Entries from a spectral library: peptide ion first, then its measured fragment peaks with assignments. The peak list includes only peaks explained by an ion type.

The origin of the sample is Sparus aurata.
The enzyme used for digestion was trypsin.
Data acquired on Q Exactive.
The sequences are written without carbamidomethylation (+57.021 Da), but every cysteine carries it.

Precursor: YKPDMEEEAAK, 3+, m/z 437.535
m/z 102.055 intensity 97 assignment Imm-E
m/z 104.053 intensity 23 assignment Imm-M
m/z 129.102 intensity 100 assignment y1-H2O
m/z 130.086 intensity 19 assignment y1-NH3
m/z 136.075 intensity 61 assignment Imm-Y
m/z 147.112 intensity 39 assignment y1
m/z 218.149 intensity 22 assignment y2
m/z 289.186 intensity 21 assignment y3
m/z 292.164 intensity 12 assignment b2
m/z 418.228 intensity 14 assignment y4
m/z 547.268 intensity 23 assignment y5
m/z 676.310 intensity 12 assignment y6
Assignment confidence: secure

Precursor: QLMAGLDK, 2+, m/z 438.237
m/z 84.044 intensity 42 assignment Imm-Q-NH3
m/z 84.081 intensity 32 assignment Imm-K-NH3
m/z 86.096 intensity 100 assignment Imm-L/I
m/z 101.071 intensity 32 assignment a1
m/z 104.053 intensity 97 assignment Imm-M
m/z 129.102 intensity 40 assignment y1-H2O
m/z 130.086 intensity 23 assignment y1-NH3
m/z 147.112 intensity 41 assignment y1
m/z 214.154 intensity 26 assignment a2
m/z 224.138 intensity 23 assignment b2-H2O
m/z 242.148 intensity 9 assignment b2
m/z 262.138 intensity 34 assignment y2
m/z 356.161 intensity 17 assignment b3-NH3
m/z 429.228 intensity 43 assignment parent-H2O^2
m/z 432.242 intensity 31 assignment y4
m/z 483.236 intensity 10 assignment b5-H2O
m/z 503.279 intensity 39 assignment y5
m/z 634.318 intensity 28 assignment y6
Assignment confidence: secure